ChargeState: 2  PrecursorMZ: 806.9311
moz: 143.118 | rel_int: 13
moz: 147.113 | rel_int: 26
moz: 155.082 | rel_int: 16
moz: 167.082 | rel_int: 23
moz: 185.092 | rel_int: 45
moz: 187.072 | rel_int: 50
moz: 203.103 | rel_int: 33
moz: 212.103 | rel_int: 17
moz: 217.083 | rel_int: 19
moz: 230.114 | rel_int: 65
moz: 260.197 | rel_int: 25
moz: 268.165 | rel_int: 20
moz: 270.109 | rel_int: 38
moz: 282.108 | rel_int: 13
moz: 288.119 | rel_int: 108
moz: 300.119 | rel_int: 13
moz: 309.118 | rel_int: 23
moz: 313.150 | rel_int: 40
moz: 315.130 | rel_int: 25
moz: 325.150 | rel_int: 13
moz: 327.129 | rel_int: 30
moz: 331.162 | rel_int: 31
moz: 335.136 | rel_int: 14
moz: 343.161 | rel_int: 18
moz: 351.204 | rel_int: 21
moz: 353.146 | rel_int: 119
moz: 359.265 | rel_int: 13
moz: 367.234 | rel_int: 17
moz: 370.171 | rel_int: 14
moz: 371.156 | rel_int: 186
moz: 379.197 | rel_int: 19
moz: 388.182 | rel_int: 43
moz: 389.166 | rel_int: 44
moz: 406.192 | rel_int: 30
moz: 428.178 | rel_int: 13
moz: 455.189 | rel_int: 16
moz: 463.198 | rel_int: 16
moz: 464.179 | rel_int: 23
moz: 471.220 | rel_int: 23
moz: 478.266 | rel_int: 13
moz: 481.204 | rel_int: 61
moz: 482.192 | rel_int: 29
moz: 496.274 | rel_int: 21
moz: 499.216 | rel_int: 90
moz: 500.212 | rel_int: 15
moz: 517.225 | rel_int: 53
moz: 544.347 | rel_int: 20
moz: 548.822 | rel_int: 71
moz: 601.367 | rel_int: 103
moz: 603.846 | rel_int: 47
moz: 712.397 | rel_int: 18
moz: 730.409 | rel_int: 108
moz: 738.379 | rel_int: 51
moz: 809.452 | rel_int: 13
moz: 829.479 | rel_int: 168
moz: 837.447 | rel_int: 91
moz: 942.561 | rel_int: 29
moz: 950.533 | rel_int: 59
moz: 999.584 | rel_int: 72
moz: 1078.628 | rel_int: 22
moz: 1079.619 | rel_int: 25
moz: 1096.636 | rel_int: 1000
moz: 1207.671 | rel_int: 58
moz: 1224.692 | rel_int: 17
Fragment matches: 147.11 y1 +K | 260.20 y2 +L | 359.27 y3 +V | 544.35 y5 +GQ | 601.37 y6 +G | 730.41 y7 +E | 829.48 y8 +V | 942.56 y9 +I | 999.58 y10 +G | 1096.64 y11 +P | 548.82 y11(2+) | 1224.69 y12 +Q | 187.07 b2 +AN(deam) | 288.12 b3 +T | 389.17 b4 +T | 517.23 b5 +Q | 712.40 y7-H2O | 1078.63 y11-H2O | 1079.62 y11-NH3 | 1207.67 y12-NH3 | 603.85 y12-H2O(2+) | 270.11 b3-H2O | 371.16 b4-H2O | 499.22 b5-H2O | 155.08 PG internal | 185.09 TT-H2O internal | 203.10 TT internal | 212.10 TQ-H2O internal | 217.08 N(deam)T internal | 230.11 TQ internal | 268.17 PGI internal | 313.15 TTQ-H2O internal | 331.16 TTQ internal | 343.16 VEGG internal | 367.23 PGIV internal | 496.27 PGIVE internal
Possible sequences:
* AN(deam)TTQPGIVEGGQVLK (firm)
Precursor neutral mass: 1611.848 Da; Order taken from the database: A1-N2, G12-Q13

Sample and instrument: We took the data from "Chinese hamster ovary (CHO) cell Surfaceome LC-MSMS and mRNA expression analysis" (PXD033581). Organism: Cricetulus griseus. Sample details: strain: CHO cells; material: cells; extract: cell surface capture N-glycopeptides (biotin hydrazide, streptavidin, PNGaseF release). Peptides were produced with trypsin as the protease. Mass spectrometer used: Q Exactive HF-X.